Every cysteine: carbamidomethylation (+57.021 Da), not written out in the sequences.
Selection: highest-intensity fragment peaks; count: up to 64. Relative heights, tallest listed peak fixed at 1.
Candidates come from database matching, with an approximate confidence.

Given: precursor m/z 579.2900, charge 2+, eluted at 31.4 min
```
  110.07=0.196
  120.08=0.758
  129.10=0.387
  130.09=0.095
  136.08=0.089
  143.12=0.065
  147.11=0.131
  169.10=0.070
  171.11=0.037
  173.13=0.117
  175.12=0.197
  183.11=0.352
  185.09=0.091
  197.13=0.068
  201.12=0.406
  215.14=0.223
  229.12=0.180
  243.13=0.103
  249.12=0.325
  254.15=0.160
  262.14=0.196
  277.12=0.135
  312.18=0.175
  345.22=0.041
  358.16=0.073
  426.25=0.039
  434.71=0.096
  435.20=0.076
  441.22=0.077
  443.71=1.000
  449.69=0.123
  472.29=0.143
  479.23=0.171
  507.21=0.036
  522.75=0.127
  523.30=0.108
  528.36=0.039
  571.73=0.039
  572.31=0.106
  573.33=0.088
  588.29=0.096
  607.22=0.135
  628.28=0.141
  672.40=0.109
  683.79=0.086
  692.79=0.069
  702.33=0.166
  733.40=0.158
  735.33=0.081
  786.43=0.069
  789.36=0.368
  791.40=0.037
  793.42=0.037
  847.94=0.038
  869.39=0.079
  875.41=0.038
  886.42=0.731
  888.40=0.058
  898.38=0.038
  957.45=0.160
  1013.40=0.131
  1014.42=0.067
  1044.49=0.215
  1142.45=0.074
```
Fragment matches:
| m/z | ion |
|---|---|
| 175.12 | y1 |
| 312.18 | y2 |
| 441.22 | y3 |
| 588.29 | y4 |
| 702.33 | y5 |
| 789.36 | y6 |
| 886.42 | y7 |
| 443.71 | y7²⁺ |
| 957.45 | y8 |
| 479.23 | y8²⁺ |
| 1044.49 | y9 |
| 522.75 | y9²⁺ |
| 201.12 | b2 |
| 869.39 | y7-NH3 |
| 434.71 | y7-H2O²⁺ |
| 435.20 | y7-NH3²⁺ |
| 183.11 | b2-H2O |
| 254.15 | b3-H2O |
| 173.13 | a2 |
| 169.10 | int AP |
| 185.09 | int PS |
| 249.12 | int FE-CO |
| 277.12 | int FE |
| 110.07 | H immonium |
| 120.08 | F immonium |
Leading candidate: ISAPSNFEHR, 0.99
PTMs: none
Precursor mass error: +2.5 ppm
Bond coverage: 9 of 9
From protein: Serine/threonine-protein kinase PAK 4 (PAK4, O96013)
Observed mass: 1156.565 Da
Order not fixed by the main ion series: none

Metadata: Organism(s): Homo sapiens. Fragmentation was carried out by HCD.